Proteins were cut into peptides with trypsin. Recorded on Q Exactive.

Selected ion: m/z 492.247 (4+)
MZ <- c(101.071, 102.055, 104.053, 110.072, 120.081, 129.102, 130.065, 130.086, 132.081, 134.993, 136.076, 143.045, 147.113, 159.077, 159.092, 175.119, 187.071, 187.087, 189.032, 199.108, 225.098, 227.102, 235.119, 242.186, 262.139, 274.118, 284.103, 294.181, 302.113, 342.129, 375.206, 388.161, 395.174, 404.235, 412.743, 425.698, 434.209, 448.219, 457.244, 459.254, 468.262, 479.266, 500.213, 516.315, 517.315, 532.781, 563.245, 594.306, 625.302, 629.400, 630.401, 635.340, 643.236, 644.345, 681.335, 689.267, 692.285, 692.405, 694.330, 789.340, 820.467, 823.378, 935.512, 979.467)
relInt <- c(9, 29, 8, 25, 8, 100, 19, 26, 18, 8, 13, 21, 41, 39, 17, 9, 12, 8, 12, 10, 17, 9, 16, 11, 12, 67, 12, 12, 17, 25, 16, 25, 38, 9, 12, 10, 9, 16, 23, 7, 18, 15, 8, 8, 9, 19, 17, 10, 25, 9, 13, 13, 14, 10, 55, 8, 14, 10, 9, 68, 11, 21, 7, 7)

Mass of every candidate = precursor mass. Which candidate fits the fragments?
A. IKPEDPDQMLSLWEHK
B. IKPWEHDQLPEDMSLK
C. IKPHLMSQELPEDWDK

C - IKPHLMSQELPEDWDK. b and y ions matched: 2 for A, 2 for B and 12 for C.

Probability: 0.99
Fragment annotation: 147.113 (y1); 262.139 (y2); 448.219 (y3); 563.245 (y4); 692.285 (y5); 789.340 (y6); 395.174 (y6(2+)); 242.186 (b2); 404.235 (b7(2+)); 935.512 (b8); 468.262 (b8(2+)); 532.781 (b9(2+)); 129.102 (y1-H2O); 130.086 (y1-NH3); 459.254 (b8-H2O(2+)); 342.129 (internal PED); 643.236 (internal PEDWD); 694.330 (internal PHLMSQ); 101.071 (Q immonium); 102.055 (E immonium); 104.053 (M immonium); 110.072 (H immonium); 159.092 (W immonium)
Likely interfering peptide: DWSHYFK [z=2] - 294.181 (y2); 302.113 (b2); 457.244 (y3); 594.306 (y4); 681.335 (y5); 689.267 (b5)